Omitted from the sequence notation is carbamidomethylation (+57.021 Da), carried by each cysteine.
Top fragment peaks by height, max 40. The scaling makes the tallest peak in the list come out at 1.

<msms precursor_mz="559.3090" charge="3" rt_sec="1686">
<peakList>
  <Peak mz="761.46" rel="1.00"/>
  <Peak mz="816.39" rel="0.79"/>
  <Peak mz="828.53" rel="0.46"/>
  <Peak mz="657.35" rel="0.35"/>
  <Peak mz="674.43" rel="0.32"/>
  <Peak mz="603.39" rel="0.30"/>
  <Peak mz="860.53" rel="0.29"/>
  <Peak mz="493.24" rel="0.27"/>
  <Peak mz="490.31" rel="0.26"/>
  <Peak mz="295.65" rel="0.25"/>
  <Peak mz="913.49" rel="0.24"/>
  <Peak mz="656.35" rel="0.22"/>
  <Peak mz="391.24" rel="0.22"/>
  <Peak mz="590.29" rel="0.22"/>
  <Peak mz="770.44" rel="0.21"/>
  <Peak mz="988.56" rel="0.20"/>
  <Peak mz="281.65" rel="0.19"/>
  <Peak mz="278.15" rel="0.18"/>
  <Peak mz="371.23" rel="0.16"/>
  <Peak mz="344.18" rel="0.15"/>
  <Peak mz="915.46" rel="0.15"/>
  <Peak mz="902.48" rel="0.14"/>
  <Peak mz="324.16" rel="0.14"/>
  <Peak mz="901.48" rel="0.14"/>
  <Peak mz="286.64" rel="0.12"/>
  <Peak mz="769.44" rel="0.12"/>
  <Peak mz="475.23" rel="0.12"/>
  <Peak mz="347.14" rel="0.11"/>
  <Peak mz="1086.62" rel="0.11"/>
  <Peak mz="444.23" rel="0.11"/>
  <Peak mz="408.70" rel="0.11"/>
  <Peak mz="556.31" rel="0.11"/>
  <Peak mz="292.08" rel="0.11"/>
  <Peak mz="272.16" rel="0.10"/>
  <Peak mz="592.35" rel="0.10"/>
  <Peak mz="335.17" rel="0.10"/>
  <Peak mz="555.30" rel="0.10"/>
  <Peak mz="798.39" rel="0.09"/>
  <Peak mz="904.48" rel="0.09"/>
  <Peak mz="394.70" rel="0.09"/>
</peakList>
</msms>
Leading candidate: GKGYSPPEVSAIVLMK
Est. probability: 0.99
Modified residues: none; Intensity explained: 63%; Backbone bonds with an ion: 10 of 15; Source protein: Chaperone protein DnaK (dnaK, P95334); Taxon: Myxococcus xanthus
Ion assignments: 278.15 [y2], 286.64 [b6-H2O++], 295.65 [b6++], 324.16 [internal PPE], 335.17 [b7-H2O++], 344.18 [b7++], 371.23 [internal VSAI], 391.24 [y3], 408.70 [b8++], 475.23 [b5-H2O], 490.31 [y4], 493.24 [b5], 590.29 [b6], 592.35 [y11++], 603.39 [y5], 674.43 [y6], 761.46 [y7], 816.39 [b8], 860.53 [y8], 915.46 [b9], 1086.62 [y10]

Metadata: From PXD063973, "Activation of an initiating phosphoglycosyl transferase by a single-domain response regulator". The biological material was derived from Myxococcus xanthus DK 1622. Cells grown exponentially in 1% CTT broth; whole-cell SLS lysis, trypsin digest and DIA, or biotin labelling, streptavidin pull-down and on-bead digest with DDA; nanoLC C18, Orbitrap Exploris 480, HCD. Sample conditions: strain: DK1622 background; material: cells. Protease for the digest: trypsin. Acquired on Orbitrap Exploris 480 with HCD.